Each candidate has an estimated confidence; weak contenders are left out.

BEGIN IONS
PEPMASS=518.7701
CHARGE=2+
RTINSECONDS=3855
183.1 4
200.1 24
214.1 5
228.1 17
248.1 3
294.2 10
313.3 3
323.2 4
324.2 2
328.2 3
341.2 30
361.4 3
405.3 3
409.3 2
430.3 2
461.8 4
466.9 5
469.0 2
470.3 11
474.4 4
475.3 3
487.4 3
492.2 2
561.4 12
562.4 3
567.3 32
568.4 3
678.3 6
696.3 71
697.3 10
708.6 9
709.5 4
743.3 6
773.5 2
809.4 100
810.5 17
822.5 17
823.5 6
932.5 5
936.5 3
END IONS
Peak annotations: 200.1: a2+; 228.1: b2+; 294.2: y2+; 313.3: a3+; 323.2: b3-H2O+; 341.2: b3+; 405.3: y7++; 409.3: y3+; 461.8: y8++; 470.3: b4+; 492.2: y4-H2O+; 567.3: y5+; 568.4: y5+ isotope; 678.3: y6-H2O+; 696.3: y6+; 697.3: y6+ isotope; 743.3: b7+; 809.4: y7+; 810.5: y7+ isotope
Best candidate: NLLEGTDFK (firm, 99%)
Modifications: none; Formula: C46H73N11O16; Monoisotopic mass: 1035.5237 Da; Bonds covered: 6 of 8; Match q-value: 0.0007; Protein match: Protein p97 cilium adhesin (P97, Q601L9); Residues: 736-744; Protein's organism: Mesomycoplasma hyopneumoniae; Precursor neutral mass: 1035.526 Da

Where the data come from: Organisms in this study: Mesomycoplasma hyopneumoniae 232 and Mycoplasma feriruminatoris. Recorded for this sample: strain: 232; material: cells; medium: Hayflick medium without glucose with 0.5% sodium pyruvate; time: 48 h growth. Protein cleavage by trypsin. Mass spectrometer LTQ Orbitrap Velos, fragmentation CID. Fragment masses are of low resolution, good to about 0.5 m/z.